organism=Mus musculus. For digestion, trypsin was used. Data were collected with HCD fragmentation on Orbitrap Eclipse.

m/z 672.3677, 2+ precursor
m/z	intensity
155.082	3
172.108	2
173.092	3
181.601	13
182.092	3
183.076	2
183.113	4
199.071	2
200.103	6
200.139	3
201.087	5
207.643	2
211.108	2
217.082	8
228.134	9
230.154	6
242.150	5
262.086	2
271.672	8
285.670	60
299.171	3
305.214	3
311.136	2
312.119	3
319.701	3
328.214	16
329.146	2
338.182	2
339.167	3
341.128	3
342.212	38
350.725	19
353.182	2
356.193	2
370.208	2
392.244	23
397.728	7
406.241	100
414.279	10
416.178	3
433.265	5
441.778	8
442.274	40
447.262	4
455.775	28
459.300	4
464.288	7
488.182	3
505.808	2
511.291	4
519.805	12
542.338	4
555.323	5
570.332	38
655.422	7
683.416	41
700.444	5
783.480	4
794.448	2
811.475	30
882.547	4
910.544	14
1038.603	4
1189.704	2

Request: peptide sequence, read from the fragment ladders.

Taking the precursor at m/z 672.3677 with its charge of 2+, we get a neutral mass of 1342.721 Da.

b series | from N-terminus | start H+ (1.007):
b1 442.274: +441.267 = H with the terminal +304.21
b2 570.332: +128.058 = Q
b3 683.416: +113.084 = L/I
b4 811.475: +128.059 = Q
b5 910.544: +99.069 = V
b6 1038.603: +128.059 = Q
Last b ion to MH+ minus water: 287.11 = tentatively T + W, order unknown

Combined: (tmtpro)-HQLQVQ(287.11 Da). These steps give only the mass of each gap. Mass does not tell L from I, so L stands for either.

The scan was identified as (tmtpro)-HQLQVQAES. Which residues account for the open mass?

287.11 Da is AES, whose residues add up to 287.112.
Peptide mass: 1342.717 Da (calculated).

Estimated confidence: confident
Peak labels:
- b1, 442.274
- b2, 570.332
- b3, 683.416
- b4, 811.475
- b4 2+, 406.241
- b5, 910.544
- b5 2+, 455.775
- b6, 1038.603
- b6 2+, 519.805
- b7 2+, 555.323
- y2-H2O, 217.082
- y4-H2O, 416.178
- b4-NH3, 794.448
- b4-NH3 2+, 397.728
- b5-NH3 2+, 447.262
- b6-NH3 2+, 511.291
- a1, 414.279
- a2, 542.338
- a3, 655.422
- a4, 783.480
- a5, 882.547
- int QA-CO, 172.108
- int AE-CO, 173.092
- int AE-H2O, 183.076
- int QA, 200.103
- int QV-CO, 200.139
- int AE, 201.087
- int QV, 228.134
- int QL, 242.150
- int VQA, 299.171
- int QAE-H2O, 311.136
- int QAE, 329.146
- int QVQ, 356.193
- int QLQ, 370.208
- cleaved tag, 305.214